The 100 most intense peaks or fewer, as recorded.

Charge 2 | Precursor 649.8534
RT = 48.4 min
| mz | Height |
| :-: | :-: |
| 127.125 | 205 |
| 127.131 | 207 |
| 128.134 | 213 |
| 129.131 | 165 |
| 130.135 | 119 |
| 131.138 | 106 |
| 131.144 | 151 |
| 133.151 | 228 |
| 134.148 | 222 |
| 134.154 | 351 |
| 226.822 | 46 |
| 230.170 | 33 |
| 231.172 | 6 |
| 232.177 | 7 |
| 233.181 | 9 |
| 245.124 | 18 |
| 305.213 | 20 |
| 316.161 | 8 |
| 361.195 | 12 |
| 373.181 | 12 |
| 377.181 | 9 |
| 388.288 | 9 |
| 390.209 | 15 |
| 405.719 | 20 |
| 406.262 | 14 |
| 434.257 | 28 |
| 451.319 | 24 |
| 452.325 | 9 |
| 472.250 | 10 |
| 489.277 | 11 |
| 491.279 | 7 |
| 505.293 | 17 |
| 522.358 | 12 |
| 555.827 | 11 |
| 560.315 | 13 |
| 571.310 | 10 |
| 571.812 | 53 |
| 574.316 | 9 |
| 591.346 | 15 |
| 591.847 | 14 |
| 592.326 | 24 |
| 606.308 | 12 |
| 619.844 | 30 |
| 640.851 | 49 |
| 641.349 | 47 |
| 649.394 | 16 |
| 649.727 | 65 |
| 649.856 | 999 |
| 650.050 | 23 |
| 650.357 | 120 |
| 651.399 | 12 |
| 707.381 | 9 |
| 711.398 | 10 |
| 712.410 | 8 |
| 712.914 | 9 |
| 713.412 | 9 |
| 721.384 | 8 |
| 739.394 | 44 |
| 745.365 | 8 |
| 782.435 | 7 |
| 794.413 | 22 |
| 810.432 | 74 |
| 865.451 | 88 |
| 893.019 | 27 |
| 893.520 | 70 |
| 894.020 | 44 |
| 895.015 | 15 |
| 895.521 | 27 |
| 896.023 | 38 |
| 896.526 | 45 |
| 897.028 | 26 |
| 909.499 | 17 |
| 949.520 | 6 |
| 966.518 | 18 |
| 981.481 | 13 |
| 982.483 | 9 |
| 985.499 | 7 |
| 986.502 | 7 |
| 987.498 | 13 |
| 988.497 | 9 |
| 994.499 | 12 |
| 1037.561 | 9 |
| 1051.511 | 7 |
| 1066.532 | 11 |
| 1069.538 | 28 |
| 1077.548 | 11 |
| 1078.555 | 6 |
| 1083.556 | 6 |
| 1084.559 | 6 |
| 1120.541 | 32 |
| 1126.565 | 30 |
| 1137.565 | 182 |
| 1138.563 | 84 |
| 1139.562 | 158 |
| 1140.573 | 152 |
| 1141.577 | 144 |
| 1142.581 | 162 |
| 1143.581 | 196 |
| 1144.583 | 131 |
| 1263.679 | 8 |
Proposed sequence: [TMTpro]-EASFAVGASR - 99%
PTMs: a TMTpro tag on the N-terminus
Mass error: -2.2 ppm
Bond coverage: 8 of 9
Protein: Phosphate transport system permease protein (pstC, Q6MMH2)
Location: 197-206
Organism: Bdellovibrio bacteriovorus
Peak labels:
- 127.125: reporter ion
- 127.131: reporter ion
- 128.134: reporter ion
- 129.131: reporter ion
- 130.135: reporter ion
- 131.138: reporter ion
- 131.144: reporter ion
- 133.151: reporter ion
- 134.148: reporter ion
- 134.154: reporter ion
- 245.124: y2-NH3
- 305.213: whole tag
- 316.161: y3-NH3
- 373.181: y4-NH3
- 377.181: int ASFA
- 390.209: y4
- 406.262: a1
- 434.257: b1
- 472.250: y5-NH3
- 489.277: y5
- 505.293: b2
- 560.315: y6
- 574.316: b3-H2O
- 592.326: b3
- 640.851: p-H2O^2
- 641.349: p-H2O^2 isotope
- 649.856: p^2
- 650.357: p^2 isotope
- 707.381: y7
- 711.398: a4
- 721.384: b4-H2O
- 739.394: b4
- 782.435: a5
- 794.413: y8
- 810.432: b5
- 865.451: y9
- 909.499: b6
- 966.518: b7
- 1037.561: b8

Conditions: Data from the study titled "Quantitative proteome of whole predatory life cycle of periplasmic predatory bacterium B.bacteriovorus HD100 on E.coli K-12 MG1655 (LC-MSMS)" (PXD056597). Organism of origin: Bdellovibrio bacteriovorus HD100. enzyme=trypsin. Spectra from Orbitrap Fusion Lumos.